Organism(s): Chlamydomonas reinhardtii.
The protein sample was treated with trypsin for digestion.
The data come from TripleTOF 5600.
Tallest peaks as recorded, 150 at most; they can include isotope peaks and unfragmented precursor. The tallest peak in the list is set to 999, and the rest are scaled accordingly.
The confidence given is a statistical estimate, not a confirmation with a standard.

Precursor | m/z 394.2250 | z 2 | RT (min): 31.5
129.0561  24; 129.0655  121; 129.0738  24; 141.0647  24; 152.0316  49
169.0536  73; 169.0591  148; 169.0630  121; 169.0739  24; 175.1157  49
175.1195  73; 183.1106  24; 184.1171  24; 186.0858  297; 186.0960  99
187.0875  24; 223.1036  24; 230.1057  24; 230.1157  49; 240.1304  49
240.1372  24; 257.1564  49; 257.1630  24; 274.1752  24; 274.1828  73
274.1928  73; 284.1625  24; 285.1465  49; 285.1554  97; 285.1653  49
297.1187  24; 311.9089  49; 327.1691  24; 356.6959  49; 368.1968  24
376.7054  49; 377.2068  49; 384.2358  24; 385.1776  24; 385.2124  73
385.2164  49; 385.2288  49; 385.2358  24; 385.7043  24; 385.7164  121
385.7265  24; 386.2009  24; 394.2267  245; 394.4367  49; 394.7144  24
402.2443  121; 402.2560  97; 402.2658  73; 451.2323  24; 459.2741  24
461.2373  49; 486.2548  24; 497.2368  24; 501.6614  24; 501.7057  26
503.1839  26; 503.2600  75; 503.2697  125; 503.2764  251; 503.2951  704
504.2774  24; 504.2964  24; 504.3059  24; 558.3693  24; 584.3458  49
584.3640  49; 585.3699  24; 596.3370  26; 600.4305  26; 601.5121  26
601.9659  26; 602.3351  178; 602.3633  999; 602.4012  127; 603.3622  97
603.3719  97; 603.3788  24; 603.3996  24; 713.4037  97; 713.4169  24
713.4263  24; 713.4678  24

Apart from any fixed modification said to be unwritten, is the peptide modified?
Modifications to report: none.

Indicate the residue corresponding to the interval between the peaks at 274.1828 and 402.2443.
The residue matching the gap of 128.0615 is glutamine (Q), residue mass 128.0586.

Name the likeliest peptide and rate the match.
GQVTQVR
Conf.: 98%

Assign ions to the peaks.
175.1195 y_1 +R | 274.1828 y_2 +V | 402.2443 y_3 +Q | 503.2951 y_4 +T | 602.3633 y_5 +V | 186.0858 b_2 +GQ | 285.1554 b_3 +V | 386.2009 b_4 +T | 384.2358 y_3-H2O | 584.3458 y_5-H2O | 713.4037 y_6-NH3 | 169.0591 b_2-NH3 | 368.1968 b_4-H2O | 497.2368 b_5-NH3 | 257.1630 a_3 | 385.2164 precursor-H2O^2 | 385.7164 precursor-NH3^2 | 394.2267 precursor^2 | 187.0875 b_2+i | 504.2964 y_4+i | 603.3622 y_5+i | 603.3719 y_5+i

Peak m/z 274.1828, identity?
m/z 274.1828 is y_2: the last 2 residues (VR), charge 1+.

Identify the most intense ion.
The signal at m/z 602.3633 corresponds to y_5, namely the last 5 residues (VTQVR), charge 1+.

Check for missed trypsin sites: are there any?
No, none.

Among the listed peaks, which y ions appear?
y1, y2, y3, y4 and y5.